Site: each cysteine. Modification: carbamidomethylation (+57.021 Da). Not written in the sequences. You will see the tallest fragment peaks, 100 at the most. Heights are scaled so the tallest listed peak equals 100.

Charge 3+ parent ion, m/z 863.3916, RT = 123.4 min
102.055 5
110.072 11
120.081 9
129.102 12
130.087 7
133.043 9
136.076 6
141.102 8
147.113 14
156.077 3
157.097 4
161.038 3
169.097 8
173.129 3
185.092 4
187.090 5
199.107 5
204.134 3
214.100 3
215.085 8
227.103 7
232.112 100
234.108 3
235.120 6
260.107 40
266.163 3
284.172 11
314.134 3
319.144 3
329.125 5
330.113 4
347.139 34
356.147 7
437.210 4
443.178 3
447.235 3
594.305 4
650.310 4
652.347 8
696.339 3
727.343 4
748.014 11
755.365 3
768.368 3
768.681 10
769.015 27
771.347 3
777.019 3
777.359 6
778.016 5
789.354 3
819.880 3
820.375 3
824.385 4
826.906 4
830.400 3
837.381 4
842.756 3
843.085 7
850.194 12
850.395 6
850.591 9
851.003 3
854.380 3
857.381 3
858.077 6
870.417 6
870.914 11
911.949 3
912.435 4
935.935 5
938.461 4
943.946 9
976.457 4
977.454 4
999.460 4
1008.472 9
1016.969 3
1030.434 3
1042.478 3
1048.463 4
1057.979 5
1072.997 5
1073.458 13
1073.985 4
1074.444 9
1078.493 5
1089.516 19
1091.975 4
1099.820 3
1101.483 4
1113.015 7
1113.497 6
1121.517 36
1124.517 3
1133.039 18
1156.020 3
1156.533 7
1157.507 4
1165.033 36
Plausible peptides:
#1 CVSPEEFTEIM(ox)NQREQFYHK, 99%
PTMs: oxidation on M11; Calculated mass: 2587.1472 Da; Precursor mass error: +2.2 ppm; Intensity explained: 62%; Bonds covered: 11 of 19; Species: Homo sapiens; Observed mass: 2587.153 Da; Residues whose order the peaks leave open: C1-V2, T8-E9, I10-Q16
Fragment annotation: y1 +K = 147.113, y2 +H = 284.172, y3 +Y = 447.235, y4 +F = 594.305, y11^2 = 755.365, y13^2 +TE = 870.417, y14^2 +F = 943.946, y15^2 +E = 1008.472, y16^2 +E = 1072.997, y17^2 +P = 1121.517, y17^3 = 748.014, y18^2 +S = 1165.033, y18^3 = 777.019, b2 +CV = 260.107, b3 +S = 347.139, y1-18 = 129.102, y1-17 = 130.087, y2-18 = 266.163, y14-64^2 = 911.949, y15-18^2 = 999.460, y17-64^2 = 1089.516, y18-64^2 = 1133.039, y18-18^2 = 1156.020, b3-18 = 329.125, a1 = 133.043, a2 = 232.112, a3 = 319.144, precursor-18^3 = 857.381, int SP-28 = 157.097, int SP = 185.092, int PE-28 = 199.107, int PE = 227.103, int SPE = 314.134, int PEE = 356.147, int SPEE = 443.178, E immonium = 102.055, H immonium = 110.072, F immonium = 120.081, Y immonium = 136.076, y18^3+i = 777.359, y13^2+i = 870.914

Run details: The biological material was derived from Homo sapiens. Sample conditions: method: Q Exactive, LC-MS/MS. Protein digestion was performed with trypsin. Fragmented by HCD.